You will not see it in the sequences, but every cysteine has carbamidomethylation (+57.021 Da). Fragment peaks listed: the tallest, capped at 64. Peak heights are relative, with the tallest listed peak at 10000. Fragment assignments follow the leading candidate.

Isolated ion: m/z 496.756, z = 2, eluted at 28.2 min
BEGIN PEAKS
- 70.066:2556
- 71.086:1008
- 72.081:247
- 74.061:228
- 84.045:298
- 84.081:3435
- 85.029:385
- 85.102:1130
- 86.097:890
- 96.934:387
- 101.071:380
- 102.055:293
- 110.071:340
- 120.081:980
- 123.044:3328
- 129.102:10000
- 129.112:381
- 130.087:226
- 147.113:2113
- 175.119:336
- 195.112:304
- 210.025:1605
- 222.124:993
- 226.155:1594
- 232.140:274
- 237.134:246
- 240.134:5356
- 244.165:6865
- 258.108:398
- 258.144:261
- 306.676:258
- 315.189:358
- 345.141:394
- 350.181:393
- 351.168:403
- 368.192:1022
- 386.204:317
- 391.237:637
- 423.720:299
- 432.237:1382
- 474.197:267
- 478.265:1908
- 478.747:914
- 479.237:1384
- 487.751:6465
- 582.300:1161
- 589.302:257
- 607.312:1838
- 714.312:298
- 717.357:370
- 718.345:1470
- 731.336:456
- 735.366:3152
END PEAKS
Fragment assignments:
- y1, 147.113
- y2, 244.165
- y3, 391.237
- y4, 478.265
- y5, 607.312
- y6, 735.366
- y6 2+, 368.192
- y7 2+, 432.237
- b2, 258.144
- b3, 386.204
- y1-H2O, 129.102
- y1-NH3, 130.087
- y2-H2O, 226.155
- y5-H2O, 589.302
- y6-H2O, 717.357
- y6-NH3, 718.345
- y7-NH3 2+, 423.720
- b2-H2O, 240.134
- b6-H2O, 731.336
- a1, 102.055
- p-H2O 2+, 487.751
- internal QE, 258.108
- internal QES, 345.141
- imm. P, 70.066
- imm. E-H2O, 84.045
- imm. K-NH3, 84.081
- imm. Q, 101.071
- imm. F, 120.081
First choice: EKQESFPK (very high)
Chemical formula: C44H69N11O15 | Monoisotopic mass: 991.4975 Da | Intensity explained: 76% | Bond coverage: 7 of 7 | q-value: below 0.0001 | Protein match: IP13321p (Dmel\CG15784, Q9W4C1) | Species: Drosophila melanogaster | Observed mass: 991.497 Da | Order not shown by the fragments: none

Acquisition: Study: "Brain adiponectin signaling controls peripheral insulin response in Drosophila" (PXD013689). The sample is from Drosophila melanogaster. Anti-Myc µMACS immunoprecipitation from whole larval lysate, SDS elution, trypsin digestion, nanoLC-MS/MS on EASY-nLC 1000 with Q Exactive Plus; Mascot/Proline identification, spectral-count quantification with an edgeR negative-binomial test. The sample: material: whole larvae lysate; extract: anti-Myc immunoprecipitation. Protein digestion was performed with trypsin.